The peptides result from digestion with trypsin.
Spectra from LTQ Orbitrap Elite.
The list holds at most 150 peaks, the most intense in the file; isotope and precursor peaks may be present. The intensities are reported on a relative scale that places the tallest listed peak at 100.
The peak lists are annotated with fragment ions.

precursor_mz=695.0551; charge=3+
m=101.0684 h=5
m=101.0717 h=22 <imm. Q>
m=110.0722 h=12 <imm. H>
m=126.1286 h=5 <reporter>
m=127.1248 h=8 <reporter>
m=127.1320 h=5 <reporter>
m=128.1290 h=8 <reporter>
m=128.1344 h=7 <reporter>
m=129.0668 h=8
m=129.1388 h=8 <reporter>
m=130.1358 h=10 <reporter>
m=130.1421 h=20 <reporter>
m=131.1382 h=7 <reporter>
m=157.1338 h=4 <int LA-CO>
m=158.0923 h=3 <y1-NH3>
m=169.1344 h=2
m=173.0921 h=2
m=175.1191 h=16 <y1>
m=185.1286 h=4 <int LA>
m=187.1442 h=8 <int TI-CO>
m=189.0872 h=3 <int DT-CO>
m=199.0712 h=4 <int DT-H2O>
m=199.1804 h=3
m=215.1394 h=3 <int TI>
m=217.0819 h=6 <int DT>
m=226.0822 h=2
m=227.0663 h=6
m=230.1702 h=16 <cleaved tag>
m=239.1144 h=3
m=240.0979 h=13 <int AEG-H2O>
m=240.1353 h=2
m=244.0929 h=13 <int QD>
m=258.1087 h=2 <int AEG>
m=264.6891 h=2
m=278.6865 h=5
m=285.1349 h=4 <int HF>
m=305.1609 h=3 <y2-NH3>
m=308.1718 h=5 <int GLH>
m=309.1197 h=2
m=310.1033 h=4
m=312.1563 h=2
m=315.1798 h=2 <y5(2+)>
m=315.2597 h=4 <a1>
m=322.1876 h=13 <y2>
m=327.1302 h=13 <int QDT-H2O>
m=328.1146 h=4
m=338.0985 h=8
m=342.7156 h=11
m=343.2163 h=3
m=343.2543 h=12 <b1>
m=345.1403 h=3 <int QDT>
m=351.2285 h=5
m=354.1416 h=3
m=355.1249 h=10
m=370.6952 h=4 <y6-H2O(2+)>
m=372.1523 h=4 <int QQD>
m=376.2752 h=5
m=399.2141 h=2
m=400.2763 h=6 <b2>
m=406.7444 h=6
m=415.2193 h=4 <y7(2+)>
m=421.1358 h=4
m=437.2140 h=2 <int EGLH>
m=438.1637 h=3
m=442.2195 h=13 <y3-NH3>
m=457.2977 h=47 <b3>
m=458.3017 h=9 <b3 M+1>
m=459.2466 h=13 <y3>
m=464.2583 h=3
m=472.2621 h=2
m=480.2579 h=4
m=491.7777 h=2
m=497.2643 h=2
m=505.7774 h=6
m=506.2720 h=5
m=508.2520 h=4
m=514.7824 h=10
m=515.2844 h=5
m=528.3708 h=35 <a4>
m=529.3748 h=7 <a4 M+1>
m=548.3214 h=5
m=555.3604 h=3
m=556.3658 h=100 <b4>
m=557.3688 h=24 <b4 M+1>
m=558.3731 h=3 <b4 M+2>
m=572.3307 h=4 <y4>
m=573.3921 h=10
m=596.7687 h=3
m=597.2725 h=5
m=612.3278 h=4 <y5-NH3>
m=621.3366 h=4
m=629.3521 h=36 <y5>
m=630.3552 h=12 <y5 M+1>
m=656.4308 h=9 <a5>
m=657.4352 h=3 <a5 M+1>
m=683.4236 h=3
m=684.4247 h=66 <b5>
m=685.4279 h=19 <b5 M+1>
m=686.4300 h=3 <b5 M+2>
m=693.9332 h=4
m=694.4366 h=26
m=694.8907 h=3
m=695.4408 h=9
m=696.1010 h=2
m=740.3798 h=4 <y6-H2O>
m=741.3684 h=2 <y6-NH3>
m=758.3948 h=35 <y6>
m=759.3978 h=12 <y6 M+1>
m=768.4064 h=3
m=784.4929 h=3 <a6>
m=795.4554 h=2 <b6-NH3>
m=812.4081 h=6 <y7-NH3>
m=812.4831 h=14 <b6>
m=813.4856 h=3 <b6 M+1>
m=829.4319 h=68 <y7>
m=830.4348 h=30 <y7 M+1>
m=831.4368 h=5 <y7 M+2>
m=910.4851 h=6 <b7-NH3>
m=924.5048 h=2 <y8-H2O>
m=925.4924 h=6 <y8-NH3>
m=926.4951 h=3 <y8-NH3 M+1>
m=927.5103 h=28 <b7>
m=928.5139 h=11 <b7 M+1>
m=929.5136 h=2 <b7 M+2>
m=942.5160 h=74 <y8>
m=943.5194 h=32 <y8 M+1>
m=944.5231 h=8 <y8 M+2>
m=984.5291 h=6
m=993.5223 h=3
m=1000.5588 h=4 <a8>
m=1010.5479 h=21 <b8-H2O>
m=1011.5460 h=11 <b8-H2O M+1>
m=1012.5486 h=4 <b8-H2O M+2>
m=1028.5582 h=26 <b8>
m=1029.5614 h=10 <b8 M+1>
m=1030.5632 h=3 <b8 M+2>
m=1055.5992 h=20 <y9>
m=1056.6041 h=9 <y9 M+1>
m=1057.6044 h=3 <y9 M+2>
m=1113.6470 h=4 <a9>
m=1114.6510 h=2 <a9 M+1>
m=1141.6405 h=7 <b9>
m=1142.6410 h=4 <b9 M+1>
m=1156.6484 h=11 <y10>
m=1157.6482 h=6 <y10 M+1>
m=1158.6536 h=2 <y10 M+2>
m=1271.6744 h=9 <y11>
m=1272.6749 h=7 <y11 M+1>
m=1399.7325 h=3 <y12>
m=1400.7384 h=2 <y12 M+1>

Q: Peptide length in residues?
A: Its length is 17 residues.

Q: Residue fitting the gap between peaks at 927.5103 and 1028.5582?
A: Difference 101.0479, in line with threonine (T) (residue mass 101.0477).

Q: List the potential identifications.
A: [TMT6plex]-IGGVQQDTILAEGLHFR (confidence 99%)

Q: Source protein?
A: Prohibitin-2 (Phb2, Q5XIH7), residues 55 to 71.

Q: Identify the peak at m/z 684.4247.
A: The ion observed at m/z 684.4247 is b5. It represents the first 5 residues (IGGVQ), charge 1+.

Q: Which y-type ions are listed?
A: y1, y2, y3, y4, y5, y6, y7, y8, y9, y10, y11 and y12.